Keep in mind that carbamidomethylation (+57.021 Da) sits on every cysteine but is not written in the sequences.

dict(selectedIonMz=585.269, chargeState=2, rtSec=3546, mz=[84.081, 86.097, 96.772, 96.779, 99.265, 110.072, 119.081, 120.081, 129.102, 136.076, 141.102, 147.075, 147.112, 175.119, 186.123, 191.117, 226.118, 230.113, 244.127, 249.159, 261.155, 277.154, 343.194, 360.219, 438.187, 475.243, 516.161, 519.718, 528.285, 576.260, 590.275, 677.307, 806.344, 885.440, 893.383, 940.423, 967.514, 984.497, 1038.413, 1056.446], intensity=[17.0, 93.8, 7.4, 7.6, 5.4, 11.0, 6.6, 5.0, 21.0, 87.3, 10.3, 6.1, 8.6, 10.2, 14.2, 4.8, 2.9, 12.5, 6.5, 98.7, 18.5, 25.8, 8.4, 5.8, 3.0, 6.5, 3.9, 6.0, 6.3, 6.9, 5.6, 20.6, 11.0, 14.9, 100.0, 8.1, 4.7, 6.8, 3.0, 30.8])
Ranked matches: {"IYSESDDVNK": "99%"}
Chemical formula: C49H76N12O21
Monoisotopic mass: 1168.5248 Da
Explained intensity: 79%
Bonds covered: 9 of 9
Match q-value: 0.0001
Fragment ions:
- 84.081: Imm-K-NH3
- 86.097: Imm-L/I
- 129.102: y1-H2O
- 136.076: Imm-Y
- 147.112: y1
- 244.127: y2-NH3
- 249.159: a2
- 261.155: y2
- 277.154: b2
- 343.194: y3-NH3
- 360.219: y3
- 438.187: y8-H2O^2
- 475.243: y4
- 519.718: y9-H2O^2
- 576.260: p-H2O^2
- 590.275: y5
- 677.307: y6
- 806.344: y7
- 893.383: y8
- 1056.446: y9

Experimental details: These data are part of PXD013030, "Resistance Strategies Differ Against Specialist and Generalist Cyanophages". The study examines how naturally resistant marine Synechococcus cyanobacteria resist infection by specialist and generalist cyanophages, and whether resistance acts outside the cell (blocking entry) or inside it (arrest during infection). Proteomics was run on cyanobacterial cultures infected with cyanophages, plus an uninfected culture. Recorded for this sample: organism: Synechococcus; treatment: cyanophage infection. Protein digestion was performed with trypsin. Fragmentation was carried out by HCD, with Q Exactive as the instrument.